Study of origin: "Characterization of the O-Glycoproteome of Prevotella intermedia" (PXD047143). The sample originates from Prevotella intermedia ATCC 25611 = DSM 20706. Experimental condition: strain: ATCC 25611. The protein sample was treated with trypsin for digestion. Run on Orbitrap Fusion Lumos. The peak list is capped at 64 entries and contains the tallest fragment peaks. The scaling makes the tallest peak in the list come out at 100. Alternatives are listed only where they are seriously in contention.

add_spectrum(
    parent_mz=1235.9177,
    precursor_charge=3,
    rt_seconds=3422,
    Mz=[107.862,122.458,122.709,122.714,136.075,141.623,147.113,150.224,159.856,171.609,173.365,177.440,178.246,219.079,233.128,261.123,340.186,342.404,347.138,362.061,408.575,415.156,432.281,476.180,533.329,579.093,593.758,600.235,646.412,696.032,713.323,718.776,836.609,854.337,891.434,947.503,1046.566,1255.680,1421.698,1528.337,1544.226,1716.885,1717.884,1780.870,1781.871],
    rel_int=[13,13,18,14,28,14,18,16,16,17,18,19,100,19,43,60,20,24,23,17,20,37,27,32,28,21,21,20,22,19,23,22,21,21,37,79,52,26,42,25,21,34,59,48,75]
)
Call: M(+15.99)AQESGYAFVLNADNNALPYVNNM(+15.99)VGEDITTALK
Assignment confidence: 90%
Competing matches: -
Matched intensity: 48%; Backbone bonds with an ion: 12 of 33; Observed mass: 3704.731 Da; Order taken from the database: M1-A2, S5-A8, F9-L18, P19-V21, N22-M24, G26-D28, T31-L33
Ions assigned: 136.075: Imm-Y, 147.113: y1, 219.079: b2, 347.138: b3, 415.156: internal-NADN, 432.281: y4, 476.180: b4, 533.329: y5, 646.412: y6, 854.337: b8, 947.503: y9, 1046.566: y10, 1421.698: y13, 1716.885: y16-CH4SO, 1717.884: y16-CH4SO isotope, 1780.870: y16, 1781.871: y16 isotope